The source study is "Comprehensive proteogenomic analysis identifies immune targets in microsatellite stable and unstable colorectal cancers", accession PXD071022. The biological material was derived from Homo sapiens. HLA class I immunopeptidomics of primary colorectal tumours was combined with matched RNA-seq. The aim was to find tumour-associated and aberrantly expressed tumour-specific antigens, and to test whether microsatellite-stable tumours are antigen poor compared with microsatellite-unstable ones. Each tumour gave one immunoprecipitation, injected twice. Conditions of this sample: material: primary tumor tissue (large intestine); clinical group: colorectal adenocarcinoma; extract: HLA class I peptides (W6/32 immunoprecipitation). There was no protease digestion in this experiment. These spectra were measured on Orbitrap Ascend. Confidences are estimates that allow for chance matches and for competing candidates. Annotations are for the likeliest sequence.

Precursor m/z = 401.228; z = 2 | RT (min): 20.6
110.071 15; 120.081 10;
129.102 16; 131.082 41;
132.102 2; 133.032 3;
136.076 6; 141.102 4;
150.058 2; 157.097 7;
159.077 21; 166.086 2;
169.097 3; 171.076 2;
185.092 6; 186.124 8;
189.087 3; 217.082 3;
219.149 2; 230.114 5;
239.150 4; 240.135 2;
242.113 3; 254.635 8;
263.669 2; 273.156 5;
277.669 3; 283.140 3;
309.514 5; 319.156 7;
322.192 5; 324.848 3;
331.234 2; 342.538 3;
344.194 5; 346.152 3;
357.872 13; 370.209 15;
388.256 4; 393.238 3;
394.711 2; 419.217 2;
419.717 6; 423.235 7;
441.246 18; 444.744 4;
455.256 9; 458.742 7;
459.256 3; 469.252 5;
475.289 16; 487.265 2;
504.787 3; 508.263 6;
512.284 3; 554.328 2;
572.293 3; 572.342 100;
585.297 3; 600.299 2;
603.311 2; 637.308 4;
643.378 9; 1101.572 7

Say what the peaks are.
* 131.082 = a2
* 132.102 = y1
* 141.102 = internal AP-CO
* 157.097 = internal PS-CO
* 159.077 = b2
* 169.097 = internal AP
* 185.092 = internal PS
* 186.124 = internal GK
* 230.114 = b3
* 240.135 = internal AAP
* 242.113 = internal PSG
* 273.156 = internal SGK
* 277.669 = y6-H2O^2
* 322.192 = y7^2
* 331.234 = y3
* 344.194 = internal SGKA
* 370.209 = internal PSGK
* 388.256 = y4
* 441.246 = internal PSGKA
* 475.289 = y5
* 554.328 = y6-H2O
* 572.342 = y6
* 643.378 = y7

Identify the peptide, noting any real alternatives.
- SAAPSGKAI, probability 0.98

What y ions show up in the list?
y1, y3, y4, y5, y6 and y7.

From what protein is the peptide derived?
tRNA (34-2'-O)-methyltransferase regulator WDR6 (WDR6, Q9NNW5), residues 468 to 476.

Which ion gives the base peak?
That peak, m/z 572.342, is y6: the last 6 residues (PSGKAI), charge 1+.